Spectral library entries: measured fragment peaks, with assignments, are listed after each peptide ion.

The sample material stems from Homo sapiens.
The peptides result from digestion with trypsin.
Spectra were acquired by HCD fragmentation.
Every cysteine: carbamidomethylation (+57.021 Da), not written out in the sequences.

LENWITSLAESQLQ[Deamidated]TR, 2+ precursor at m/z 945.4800
BEGIN PEAKS
101.071 / 0.022 = Imm-Q
102.055 / 0.022 = Imm-E
110.071 / 0.024
120.081 / 0.063
136.076 / 0.081
156.077 / 0.029
159.092 / 0.070 = Imm-W
175.119 / 0.073 = y1+
183.149 / 0.048
211.145 / 0.035
215.139 / 0.097 = a2+
217.082 / 0.040 = internal-ES
226.119 / 0.080
243.134 / 0.206 = b2+
244.092 / 0.058 = internal-EN
254.150 / 0.055
273.134 / 0.160 = internal-NW-CO
276.167 / 0.132 = y2+
301.129 / 0.149 = internal-NW
340.186 / 0.033
357.177 / 0.429 = b3+
380.238 / 0.277
405.209 / 0.059 = y3+
414.213 / 0.108 = internal-NWI
430.171 / 0.053 = internal-ENW
455.212 / 0.051
497.251 / 0.042
498.234 / 0.061
515.262 / 0.290 = y9-NH3++
518.292 / 0.051 = y4+
525.244 / 0.042 = b4-H2O+
526.228 / 0.047 = b4-NH3+
540.795 / 0.075
543.256 / 0.240 = b4+
611.322 / 0.071
628.347 / 0.079 = y5-H2O+
639.312 / 0.051 = b5-NH3+
643.254 / 0.033
646.351 / 0.046 = y5+
656.346 / 0.084 = b5+
701.344 / 0.047
733.385 / 0.196 = y6+
740.356 / 0.037 = b6-NH3+
741.389 / 0.038
757.379 / 0.035
826.407 / 0.033 = b7-H2O+
827.402 / 0.035
845.422 / 0.035
862.425 / 0.246 = y7+
870.439 / 0.044
933.464 / 0.556 = y8+
936.964 / 0.035 = precursor-NH3++
983.520 / 0.030
1046.549 / 0.210 = y9+
1048.538 / 0.036
1080.583 / 0.142
1081.609 / 0.056
1133.579 / 0.374 = y10+
1216.595 / 0.050
1234.628 / 1.000 = y11+
1347.712 / 0.407 = y12+
1533.788 / 0.059 = y13+
1534.749 / 0.054
1755.755 / 0.034
END PEAKS
Probability: 99%

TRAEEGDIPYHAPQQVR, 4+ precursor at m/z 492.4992
BEGIN PEAKS
101.071 / 0.055 = Imm-Q
102.055 / 0.083 = Imm-E
106.032 / 0.065
110.071 / 0.413 = Imm-H
129.102 / 0.082
130.050 / 0.020
136.075 / 0.146 = Imm-Y
138.066 / 0.021
147.112 / 0.020
175.119 / 0.106 = y1+
181.109 / 0.068 = internal-HA-CO
183.112 / 0.032
200.139 / 0.030
201.123 / 0.058
209.104 / 0.172 = internal-HA
226.118 / 0.021 = internal-PQ
233.128 / 0.115 = internal-PY-CO
237.123 / 0.044
241.128 / 0.063 = b2-NH3+
258.023 / 0.218
258.154 / 0.046 = b2+
261.122 / 0.031 = internal-PY
274.187 / 0.019 = y2+
301.129 / 0.074 = internal-YH
314.182 / 0.051 = y5++
329.123 / 0.036
329.190 / 0.038 = b3+
337.148 / 0.105
360.184 / 0.048
365.860 / 0.100 = y9+++
372.167 / 0.049 = internal-YHA
380.165 / 0.036 = b7++
398.181 / 0.123 = internal-PYH
400.160 / 0.156
402.243 / 0.041 = y3+
408.223 / 0.037
418.229 / 0.390 = y7++
430.241 / 0.021 = a4+
436.217 / 0.039
441.222 / 0.021
453.933 / 0.042
458.235 / 0.115 = b4+
466.244 / 0.031
469.221 / 0.077 = internal-PYHA
499.759 / 0.107 = y8++
504.754 / 0.118
513.763 / 0.048
514.265 / 0.134
530.304 / 0.019 = y4+
548.287 / 0.379 = y9++
587.275 / 0.088 = b5+
610.327 / 0.034 = y5-NH3+
624.880 / 0.042
627.356 / 0.629 = y5+
644.296 / 0.082 = b6+
687.342 / 0.061
698.392 / 0.373 = y6+
741.314 / 0.079 = b7-H2O+
742.303 / 0.036 = b7-NH3+
759.325 / 1.000 = b7+
797.377 / 0.018
835.454 / 0.147 = y7+
872.404 / 0.046 = b8+
998.508 / 0.036 = y8+
END PEAKS
Probability: 99%